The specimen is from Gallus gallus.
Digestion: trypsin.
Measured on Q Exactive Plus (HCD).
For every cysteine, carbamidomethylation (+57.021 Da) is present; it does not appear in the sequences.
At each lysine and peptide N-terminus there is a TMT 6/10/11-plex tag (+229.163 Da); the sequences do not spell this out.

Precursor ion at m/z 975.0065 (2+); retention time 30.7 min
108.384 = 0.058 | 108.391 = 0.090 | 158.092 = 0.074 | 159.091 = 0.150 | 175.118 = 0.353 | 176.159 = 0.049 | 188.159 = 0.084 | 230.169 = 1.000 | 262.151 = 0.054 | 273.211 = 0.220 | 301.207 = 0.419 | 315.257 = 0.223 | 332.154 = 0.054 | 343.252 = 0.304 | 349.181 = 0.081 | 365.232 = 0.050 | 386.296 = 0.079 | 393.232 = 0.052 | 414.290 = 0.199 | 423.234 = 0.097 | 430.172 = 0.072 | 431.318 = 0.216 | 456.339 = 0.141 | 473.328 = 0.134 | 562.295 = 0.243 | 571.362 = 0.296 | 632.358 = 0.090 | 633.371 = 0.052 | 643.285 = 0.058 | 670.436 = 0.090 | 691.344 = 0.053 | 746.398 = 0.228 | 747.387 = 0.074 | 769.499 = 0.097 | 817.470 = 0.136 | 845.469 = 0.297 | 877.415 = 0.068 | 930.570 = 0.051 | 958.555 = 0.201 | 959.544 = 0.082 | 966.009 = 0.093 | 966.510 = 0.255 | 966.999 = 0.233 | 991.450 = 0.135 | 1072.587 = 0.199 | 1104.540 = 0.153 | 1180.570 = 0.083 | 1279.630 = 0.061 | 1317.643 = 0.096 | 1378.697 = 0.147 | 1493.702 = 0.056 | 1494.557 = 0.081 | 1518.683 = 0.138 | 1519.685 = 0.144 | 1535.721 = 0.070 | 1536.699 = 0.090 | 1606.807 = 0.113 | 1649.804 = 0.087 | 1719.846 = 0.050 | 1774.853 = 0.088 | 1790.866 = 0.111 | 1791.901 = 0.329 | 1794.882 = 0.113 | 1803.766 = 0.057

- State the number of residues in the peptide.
  Peptide length = 14 residues.

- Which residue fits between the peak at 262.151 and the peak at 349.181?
  Observed 87.030, residue mass 87.032, matched to serine (S).

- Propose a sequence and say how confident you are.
  AIW(diox)NVINWENVSSR, probability 90%

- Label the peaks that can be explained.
  - 158.09: y1-NH3+
- 159.09: W immonium
- 175.12: y1+
- 230.17: cleaved tag
- 262.15: y2+
- 273.21: a1+
- 301.21: b1+
- 332.15: y3-NH3+
- 349.18: y3+
- 386.30: a2+
- 414.29: b2+
- 430.17: int. NWE
- 562.30: y5+
- 632.36: b3+
- 746.40: b4+
- 817.47: a5+
- 845.47: b5+
- 877.42: y7+
- 958.56: b6+
- 966.01: precursor-H2O++
- 991.45: y8+
- 1072.59: b7+
- 1104.54: y9+
- 1317.64: y11+
- 1518.68: y12-NH3+
- 1519.69: y12-NH3+ iso1
- 1535.72: y12+

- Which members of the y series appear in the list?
  y1, y2, y3, y5, y7, y8, y9, y11 and y12.